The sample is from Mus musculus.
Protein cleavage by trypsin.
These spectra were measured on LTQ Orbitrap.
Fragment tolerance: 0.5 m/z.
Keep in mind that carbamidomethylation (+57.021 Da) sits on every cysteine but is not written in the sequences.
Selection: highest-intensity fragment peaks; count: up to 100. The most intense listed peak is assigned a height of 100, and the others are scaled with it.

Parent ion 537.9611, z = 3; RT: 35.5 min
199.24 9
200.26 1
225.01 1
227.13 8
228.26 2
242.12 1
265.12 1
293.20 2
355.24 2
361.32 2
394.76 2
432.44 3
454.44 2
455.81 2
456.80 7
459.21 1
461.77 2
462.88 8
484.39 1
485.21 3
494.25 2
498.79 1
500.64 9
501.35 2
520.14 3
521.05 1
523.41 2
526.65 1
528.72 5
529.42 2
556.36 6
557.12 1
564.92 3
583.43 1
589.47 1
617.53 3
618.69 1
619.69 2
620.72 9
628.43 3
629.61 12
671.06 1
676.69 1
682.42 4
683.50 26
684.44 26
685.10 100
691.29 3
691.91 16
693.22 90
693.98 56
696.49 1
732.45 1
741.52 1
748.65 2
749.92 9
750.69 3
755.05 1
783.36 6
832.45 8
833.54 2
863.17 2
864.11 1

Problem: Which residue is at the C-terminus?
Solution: Lysine (K)

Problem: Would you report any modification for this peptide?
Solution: Yes - a heavy SILAC label on K13.

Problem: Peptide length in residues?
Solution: Peptide length = 13 residues.

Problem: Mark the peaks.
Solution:
432.44 → y7++
564.92 → y9++ +QH
629.61 → y10++ +E
693.22 → y11++ +Q
749.92 → y12++ +I
227.13 → b2 +LI
617.53 → b10++
361.32 → y3-H2O
684.44 → y11-H2O++
199.24 → a2
500.64 → y8++ or y12+++
620.72 → y10-H2O++ or y10-NH3++

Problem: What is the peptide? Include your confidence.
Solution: LIQEQHPEEELIK[+6.0201]
Assignment confidence: 0.99
Lower-ranked matches: none close

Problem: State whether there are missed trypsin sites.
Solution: No, none.

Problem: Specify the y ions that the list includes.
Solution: y7, y9, y10, y11 and y12.

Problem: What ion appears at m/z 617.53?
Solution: The peak at m/z 617.53 is b10++: the first 10 residues (LIQEQHPEEE), charge 2+.